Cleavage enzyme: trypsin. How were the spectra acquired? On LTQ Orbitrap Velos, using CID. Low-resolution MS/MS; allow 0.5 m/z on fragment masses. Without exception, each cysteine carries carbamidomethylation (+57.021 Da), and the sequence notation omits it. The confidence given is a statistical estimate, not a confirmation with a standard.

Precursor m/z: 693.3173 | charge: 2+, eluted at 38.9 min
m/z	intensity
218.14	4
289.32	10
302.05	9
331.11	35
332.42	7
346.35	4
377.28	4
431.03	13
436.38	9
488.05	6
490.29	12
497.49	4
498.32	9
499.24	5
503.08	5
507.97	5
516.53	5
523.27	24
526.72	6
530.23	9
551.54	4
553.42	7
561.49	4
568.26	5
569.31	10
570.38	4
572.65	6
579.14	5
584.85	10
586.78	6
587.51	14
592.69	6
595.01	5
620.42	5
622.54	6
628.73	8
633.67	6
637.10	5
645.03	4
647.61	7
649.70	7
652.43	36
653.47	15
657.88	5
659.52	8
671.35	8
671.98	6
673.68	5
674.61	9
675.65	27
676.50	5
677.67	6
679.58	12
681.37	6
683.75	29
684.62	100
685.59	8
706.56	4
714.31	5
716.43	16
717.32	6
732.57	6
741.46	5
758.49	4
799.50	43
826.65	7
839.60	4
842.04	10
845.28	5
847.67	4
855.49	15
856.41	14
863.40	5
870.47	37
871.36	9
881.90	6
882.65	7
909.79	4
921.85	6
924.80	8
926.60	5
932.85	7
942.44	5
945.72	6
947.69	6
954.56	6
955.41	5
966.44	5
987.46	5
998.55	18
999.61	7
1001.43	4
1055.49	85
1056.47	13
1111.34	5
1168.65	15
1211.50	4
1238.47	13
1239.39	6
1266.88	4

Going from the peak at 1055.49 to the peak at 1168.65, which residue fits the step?
The spacing comes out at 113.16. That corresponds to leucine or isoleucine (L/I), residue mass 113.08.

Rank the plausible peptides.
CGIGGAAFESFNR
Posterior probability: 99%

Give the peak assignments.
218.14 → b2
289.32 → y2
331.11 → b3
436.38 → y3
498.32 → b6-H2O
523.27 → y4
569.31 → b7-H2O
570.38 → b7-H2O isotope
584.85 → y11^2+
587.51 → b7
652.43 → y5
653.47 → y5 isotope
684.62 → precursor-H2O^2+
716.43 → b8-H2O
717.32 → b8-H2O isotope
799.50 → y6
863.40 → b9
870.47 → y7
871.36 → y7 isotope
998.55 → y9
999.61 → y9 isotope
1055.49 → y10
1056.47 → y10 isotope
1168.65 → y11
1211.50 → b12

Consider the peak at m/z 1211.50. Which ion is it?
m/z 1211.50 is labelled b12, which refers to the first 12 residues (CGIGGAAFESFN), charge 1+.

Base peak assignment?
At m/z 684.62 the ion is precursor-H2O^2+, which denotes the whole peptide after loss of water.

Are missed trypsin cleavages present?
No.